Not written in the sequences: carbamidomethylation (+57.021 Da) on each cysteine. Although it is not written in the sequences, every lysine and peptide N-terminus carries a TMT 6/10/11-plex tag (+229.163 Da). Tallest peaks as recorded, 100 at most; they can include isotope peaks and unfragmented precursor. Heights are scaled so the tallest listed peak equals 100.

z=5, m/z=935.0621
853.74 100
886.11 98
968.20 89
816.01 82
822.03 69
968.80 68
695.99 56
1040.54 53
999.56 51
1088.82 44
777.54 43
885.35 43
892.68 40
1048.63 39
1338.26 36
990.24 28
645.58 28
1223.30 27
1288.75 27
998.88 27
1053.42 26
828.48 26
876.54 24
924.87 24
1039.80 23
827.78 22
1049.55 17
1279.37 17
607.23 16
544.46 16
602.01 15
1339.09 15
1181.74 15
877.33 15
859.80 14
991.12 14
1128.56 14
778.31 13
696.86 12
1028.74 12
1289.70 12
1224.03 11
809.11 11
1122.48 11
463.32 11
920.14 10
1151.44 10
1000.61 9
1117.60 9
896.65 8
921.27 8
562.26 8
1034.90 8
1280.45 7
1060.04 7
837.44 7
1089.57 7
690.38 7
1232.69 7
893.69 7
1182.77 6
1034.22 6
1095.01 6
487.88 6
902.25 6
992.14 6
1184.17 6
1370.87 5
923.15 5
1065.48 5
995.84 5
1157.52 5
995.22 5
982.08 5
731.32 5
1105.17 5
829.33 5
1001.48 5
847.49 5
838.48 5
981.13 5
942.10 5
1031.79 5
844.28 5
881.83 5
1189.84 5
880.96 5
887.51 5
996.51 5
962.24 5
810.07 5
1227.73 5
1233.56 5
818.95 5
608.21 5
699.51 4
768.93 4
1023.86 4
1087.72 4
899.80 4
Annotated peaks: 463.32: y2, 562.26: y3, 690.38: y4, 837.44: y5, 1087.72: y7, 602.01: y8^2+, 645.58: y9^2+, 695.99: y10^2+, 777.54: y11^2+, 1048.63: y16^2+, 1105.17: y17^2+, 607.23: b3, 809.11: b10^2+, 1117.60: b15^2+, 1181.74: b16^2+, 1288.75: b18^2+, 1338.26: b19^2+, 1223.30: b17-H2O^2+, 544.46: y7^2+ or y3-H2O, 608.21: b3 M+1
Peptide: S(+79.97)PLPPEEEAKDEEEDQTLVNLDTYTSDLHFQVSK
Conf.: 0.98
Lower-ranked matches: none found
Modifications: phosphorylation on S1; Formula: C193[13C]12H320N44[15N]3O74P; Monoisotopic mass: 4670.2773 Da; Mass error: -0.7 ppm; Explained intensity: 22%; Backbone bonds with an ion: 16 of 33; Source protein: Heterogeneous nuclear ribonucleoprotein U-like protein 2 (HNRNPUL2, Q1KMD3); Observed mass: 4670.274 Da; Stretches of unproven order: S1-L3, P4-K10, D11-D15, N20-T23, L28-H29, S33-K34

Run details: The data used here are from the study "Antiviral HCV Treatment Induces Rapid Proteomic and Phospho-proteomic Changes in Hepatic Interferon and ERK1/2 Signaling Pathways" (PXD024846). Organism: Homo sapiens. Spectra were acquired on Orbitrap Fusion. The fragment scans are low resolution (about ±0.5 m/z).